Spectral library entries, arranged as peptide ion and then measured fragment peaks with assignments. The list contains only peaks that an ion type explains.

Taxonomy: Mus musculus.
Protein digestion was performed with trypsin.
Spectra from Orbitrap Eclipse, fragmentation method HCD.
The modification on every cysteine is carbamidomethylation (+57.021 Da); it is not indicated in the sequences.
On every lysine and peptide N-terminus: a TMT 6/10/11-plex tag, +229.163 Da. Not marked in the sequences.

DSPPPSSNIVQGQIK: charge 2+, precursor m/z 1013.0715
157.10 5 internal SP-CO
167.08 4 internal SP-H2O
167.12 4 internal PP-CO
185.09 6 internal SP
186.09 4 internal QG
195.11 4 internal PP
228.13 4 internal NI
230.17 100 cleaved tag
282.14 4 internal SPP
314.15 3 internal QGQ
345.20 55 b1
369.18 4 internal PPSS
376.28 40 y1
386.17 12 internal PSSN
404.23 33 a2
414.22 7 b2-H2O
432.23 29 b2
483.22 11 internal PPSSN
489.36 14 y2
499.25 4 internal PSSNI
511.27 7 b3-H2O
529.28 11 b3
580.27 6 internal PPPSSN
596.30 9 internal PPSSNI
600.39 3 y3-NH3
617.42 4 y3
626.33 4 b4
674.44 17 y4
748.93 4 y12 2+
785.47 7 y5-NH3
802.50 12 y5
810.42 3 b6
901.56 10 y6
993.48 3 b8-H2O
1223.64 3 b10
1496.86 3 y12
Match probability: 99%

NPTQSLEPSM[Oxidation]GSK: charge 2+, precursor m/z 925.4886
230.17 100 cleaved tag
309.16 5 internal PTQ-H2O
316.22 27 a1
327.17 5 internal PTQ
344.21 53 b1
376.28 15 y1
414.20 5 internal PTQS
441.27 5 b2
463.31 7 y2
514.32 5 a3
520.33 12 y3
524.30 2 b3-H2O
527.28 2 internal PTQSL
542.31 8 b3
603.37 9 y4-CH4SO
642.38 6 a4
652.36 2 b4-H2O
670.37 13 b4
690.40 5 y5-CH4SO
729.41 6 a5
739.39 5 b5-H2O
740.38 2 b5-NH3
757.40 15 b5
787.45 37 y6-CH4SO
842.49 6 a6
852.48 3 b6-H2O
870.49 8 b6
916.49 5 parent-H2O 2+
971.53 3 a7
999.53 9 b7
1029.58 2 y8-CH4SO
1116.61 2 y9-CH4SO
1442.77 2 y12-CH4SO
Match probability: 99%

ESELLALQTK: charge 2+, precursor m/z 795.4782
217.08 6 internal SE
230.17 100 cleaved tag
242.15 3 internal LQ
330.17 6 internal SEL
331.22 21 a1
359.21 26 b1
376.28 26 y1
418.25 7 a2
446.24 16 b2
477.32 19 y2
547.29 22 a3
557.28 3 b3-H2O
575.29 62 b3
588.35 5 y3-NH3
605.38 13 y3
660.38 12 a4
688.37 43 b4
718.47 11 y4
773.46 5 a5
789.50 11 y5
801.45 34 b5
872.49 28 b6
873.49 31 b6 13C
902.58 6 y6
985.58 6 b7
1015.67 3 y7
1016.67 3 y7 13C
Match probability: 98%

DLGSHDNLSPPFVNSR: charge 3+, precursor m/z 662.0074
110.07 85 imm. H
120.08 15 imm. F
158.09 7 y1-NH3
175.12 24 y1
230.17 100 cleaved tag
245.13 8 y2-NH3
253.09 8 internal HD
317.20 8 a1
342.18 7 internal PPF
345.20 23 b1
360.20 6 y6 2+
370.20 15 b5 2+
408.72 5 y7 2+
427.71 54 b6 2+
430.29 9 a2
458.28 11 b2
475.26 6 y4
484.74 24 b7 2+
515.30 25 b3
574.34 20 a4
584.32 14 b4-H2O
602.33 59 b4
622.33 8 y5
719.38 28 y6
799.41 12 y7-NH3
816.44 42 y7
854.42 7 b6
903.47 25 y8
1016.55 5 y9
Match probability: 99%